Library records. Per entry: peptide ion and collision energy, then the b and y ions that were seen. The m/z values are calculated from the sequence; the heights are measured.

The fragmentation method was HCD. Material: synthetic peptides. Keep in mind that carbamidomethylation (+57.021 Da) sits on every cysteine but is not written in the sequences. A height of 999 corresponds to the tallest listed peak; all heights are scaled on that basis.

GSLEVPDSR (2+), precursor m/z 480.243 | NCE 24
145.061 20 b(2)
237.619 20 y(4)²⁺
258.145 40 b(3)
262.151 260 y(2)
287.153 20 y(5)²⁺
377.178 20 y(3)
387.187 210 b(4)
408.217 80 y(7)²⁺
474.231 999 y(4)
486.256 110 b(5)
573.299 480 y(5)
702.342 450 y(6)
815.426 60 y(7)

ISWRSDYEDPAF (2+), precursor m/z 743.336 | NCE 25
166.086 160 y(1)
201.123 50 b(2)
237.123 70 y(2)
334.176 909 y(3)
449.203 160 y(4)
519.238 10 b(8)²⁺
543.304 40 b(4)
576.751 350 b(9)²⁺
578.246 10 y(5)
625.278 320 b(10)²⁺
630.336 10 b(5)
660.796 230 b(11)²⁺
745.363 70 b(6)
908.426 70 b(7)
1037.469 220 b(8)
1152.496 999 b(9)
1285.548 20 y(10)
1320.585 110 b(11)
1372.580 20 y(11)

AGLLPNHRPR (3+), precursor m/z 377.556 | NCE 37
129.066 120 b(2)
175.119 200 y(1)
242.150 100 b(3)
272.172 300 y(2)
283.169 130 y(4)²⁺
340.191 120 y(5)²⁺
388.717 999 y(6)²⁺
428.273 30 y(3)
445.259 210 y(7)²⁺
501.801 30 y(8)²⁺
530.312 90 y(9)²⁺
565.332 80 y(4)
566.330 20 b(6)
679.375 90 y(5)
776.427 200 y(6)

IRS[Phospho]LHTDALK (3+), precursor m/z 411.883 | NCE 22
147.113 380 y(1)
260.197 30 y(2)
270.192 30 b(2)
274.158 10 y(5)²⁺
331.234 140 y(3)
342.687 120 y(6)²⁺
344.171 300 b(5)²⁺
394.694 70 b(6)²⁺
399.229 210 y(7)²⁺
437.191 80 b(3)
446.261 100 y(4)
452.208 450 b(7)²⁺
482.729 40 y(8)²⁺
487.726 999 b(8)²⁺
544.268 240 b(9)²⁺
547.309 400 y(5)
560.779 80 y(9)²⁺
684.367 10 y(6)
687.334 20 b(5)
974.445 60 b(8)

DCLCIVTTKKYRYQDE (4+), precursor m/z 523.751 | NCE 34
148.060 839 y(1)
263.087 70 y(2)
276.065 450 b(2)
389.149 260 b(3)
515.275 110 y(12)³⁺
549.180 280 b(4)
565.285 180 y(8)²⁺
568.619 110 y(13)³⁺
606.314 110 y(14)³⁺
615.809 160 y(9)²⁺
662.264 70 b(5)
666.333 999 y(10)²⁺
710.310 50 y(5)
715.867 589 y(11)²⁺
772.409 410 y(12)²⁺
852.425 310 y(13)²⁺
873.374 270 y(6)
1001.469 210 y(7)